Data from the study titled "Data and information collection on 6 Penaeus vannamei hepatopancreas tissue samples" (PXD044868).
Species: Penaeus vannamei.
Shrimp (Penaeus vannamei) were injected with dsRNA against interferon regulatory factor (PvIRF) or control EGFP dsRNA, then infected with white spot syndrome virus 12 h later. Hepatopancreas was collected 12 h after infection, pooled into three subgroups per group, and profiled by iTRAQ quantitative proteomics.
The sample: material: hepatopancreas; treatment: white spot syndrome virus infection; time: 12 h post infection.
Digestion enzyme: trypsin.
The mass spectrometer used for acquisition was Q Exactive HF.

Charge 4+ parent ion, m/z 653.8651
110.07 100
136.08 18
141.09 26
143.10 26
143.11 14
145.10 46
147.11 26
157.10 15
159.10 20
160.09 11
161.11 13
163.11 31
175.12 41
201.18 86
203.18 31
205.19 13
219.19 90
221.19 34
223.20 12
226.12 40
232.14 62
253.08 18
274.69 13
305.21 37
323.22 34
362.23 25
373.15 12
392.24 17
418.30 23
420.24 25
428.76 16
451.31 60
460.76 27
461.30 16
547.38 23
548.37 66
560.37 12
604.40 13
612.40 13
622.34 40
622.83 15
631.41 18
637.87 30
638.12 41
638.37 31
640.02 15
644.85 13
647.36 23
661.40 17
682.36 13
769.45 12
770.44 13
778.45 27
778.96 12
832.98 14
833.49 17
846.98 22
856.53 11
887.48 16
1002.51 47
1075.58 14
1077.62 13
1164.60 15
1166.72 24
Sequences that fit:
1. [+304.2054]-GVVVDK[+304.2054]DFSHPQM[+15.9949]PK[+304.2054] | 0.90
Mods: an iTRAQ 8-plex tag on the N-terminus, an iTRAQ 8-plex tag on K6, oxidation on M13 and an iTRAQ 8-plex tag on K15
Error: -9.5 ppm
Cleavages seen: 9 of 14
Protein's organism: Penaeus vannamei
Neutral mass: 2611.431 Da
Stretches of unproven order: V4-D7, F8-S9, P11-Q12
Labelled peaks: 451.31 [y1]; 548.37 [y2]; 274.69 [y2^2+]; 460.76 [y5^2+]; 362.23 [b1]; 461.30 [b2]; 560.37 [b3]; 661.40 [b7^2+]; 778.45 [b9^2+]; 846.98 [b10^2+]; 640.02 [b12^3+]; 428.76 [y5-CH4SO^2+]; 769.45 [b9-H2O^2+]; 637.87 [parent-CH4SO^4+]; 373.15 [internal PQM[+15.9949]]; 110.07 [imm H]; 305.21 [cleaved tag]; 638.12 [parent-CH4SO^4+ M+1]; 638.37 [parent-CH4SO^4+ M+2]